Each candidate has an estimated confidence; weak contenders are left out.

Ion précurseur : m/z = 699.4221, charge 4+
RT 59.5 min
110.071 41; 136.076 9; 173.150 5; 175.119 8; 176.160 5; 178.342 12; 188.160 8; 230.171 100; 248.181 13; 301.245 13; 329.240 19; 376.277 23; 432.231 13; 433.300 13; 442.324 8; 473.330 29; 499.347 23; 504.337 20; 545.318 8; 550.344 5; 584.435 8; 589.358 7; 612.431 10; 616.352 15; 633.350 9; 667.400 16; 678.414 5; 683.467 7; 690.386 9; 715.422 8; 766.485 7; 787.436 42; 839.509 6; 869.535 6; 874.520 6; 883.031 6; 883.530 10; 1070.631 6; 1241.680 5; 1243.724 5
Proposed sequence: [TMT6plex]-QLK[TMT6plex]DK[TMT6plex]TEFSIIHYAGK[TMT6plex]
Reliability: 90%
Lower-ranked matches: -
PTMs: a TMT 6/10/11-plex tag on the N-terminus, a TMT 6/10/11-plex tag on K3, a TMT 6/10/11-plex tag on K5 and a TMT 6/10/11-plex tag on K16
Elemental formula: C118[13C]16H216N26[15N]4O33
Calculated mass: 2793.6564 Da
Mass error: +1.0 ppm
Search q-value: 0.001
Protein: Myosin-11 (MYH11, P35749)
Residues: 568-583
Protein's organism: Homo sapiens
Precursor neutral mass: 2793.659 Da
Order not fixed by the main ion series: Q1-F8, I10-H12
Interpreted peaks:
110.07 immonium H
136.08 immonium Y
230.17 cleaved tag
376.28 y1
433.30 y2
504.34 y3
667.40 y4
787.44 y5-NH3
839.51 b8^2+
874.52 b9-NH3^2+
883.03 b9^2+
883.53 b9^2+ isotope

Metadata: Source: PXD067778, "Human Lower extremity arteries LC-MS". The biological source of the sample is Homo sapiens. Sample conditions: material: lower extremity artery. Enzyme used for proteolysis: trypsin. Spectra were recorded on TripleTOF 5600 using HCD fragmentation.